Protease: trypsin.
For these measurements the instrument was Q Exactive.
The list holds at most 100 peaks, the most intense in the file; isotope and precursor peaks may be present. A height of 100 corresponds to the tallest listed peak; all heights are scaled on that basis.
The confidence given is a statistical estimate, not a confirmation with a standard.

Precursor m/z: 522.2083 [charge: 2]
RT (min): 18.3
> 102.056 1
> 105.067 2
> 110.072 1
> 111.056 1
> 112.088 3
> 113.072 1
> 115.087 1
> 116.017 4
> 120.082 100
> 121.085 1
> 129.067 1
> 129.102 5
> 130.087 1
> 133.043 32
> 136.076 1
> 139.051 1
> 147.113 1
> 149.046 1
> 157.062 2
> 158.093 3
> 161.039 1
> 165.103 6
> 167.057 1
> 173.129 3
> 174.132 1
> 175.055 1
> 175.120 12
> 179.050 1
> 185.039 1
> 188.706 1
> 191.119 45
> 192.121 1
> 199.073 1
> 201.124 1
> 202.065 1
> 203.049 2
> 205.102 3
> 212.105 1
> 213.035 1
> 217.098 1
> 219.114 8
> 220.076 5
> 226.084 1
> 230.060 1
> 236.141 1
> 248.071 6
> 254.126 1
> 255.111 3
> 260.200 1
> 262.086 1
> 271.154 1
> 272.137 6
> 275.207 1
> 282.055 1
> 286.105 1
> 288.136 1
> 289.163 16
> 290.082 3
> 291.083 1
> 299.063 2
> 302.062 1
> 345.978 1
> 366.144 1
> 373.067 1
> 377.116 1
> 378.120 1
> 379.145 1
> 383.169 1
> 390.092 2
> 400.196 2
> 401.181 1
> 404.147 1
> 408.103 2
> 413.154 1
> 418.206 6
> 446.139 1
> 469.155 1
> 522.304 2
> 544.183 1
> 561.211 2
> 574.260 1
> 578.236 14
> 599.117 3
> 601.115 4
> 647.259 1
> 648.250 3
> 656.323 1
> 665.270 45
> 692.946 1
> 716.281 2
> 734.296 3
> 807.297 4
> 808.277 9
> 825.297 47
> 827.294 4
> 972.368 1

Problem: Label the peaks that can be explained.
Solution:
y1 175.120
y2 289.163
y3 418.206
y4 578.236
y5 665.270
y6 825.297
y6++ 413.154
y7 972.368
b2 219.114
b3 379.145
y1-NH3 158.093
y2-H2O 271.154
y2-NH3 272.137
y3-H2O 400.196
y3-NH3 401.181
y4-NH3 561.211
y5-H2O 647.259
y6-H2O 807.297
y6-NH3 808.277
y6-H2O++ 404.147
a2 191.119
int C(cam)S-CO 220.076
int C(cam)S-H2O 230.060
int C(cam)S 248.071
int C(cam)E-CO 262.086
int C(cam)E 290.082
int SC(cam)E 377.116
int C(cam)SC(cam)-H2O 390.092
int C(cam)SC(cam) 408.103
E immonium 102.056
R-NH3 immonium 112.088
F immonium 120.082
C(cam) immonium 133.043
F immonium isotope 121.085
a2 isotope 192.121
int C(cam)E isotope 291.083
int SC(cam)E isotope 378.120

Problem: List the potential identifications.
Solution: AFC(cam)SC(cam)ENR
Confidence in the match: 99%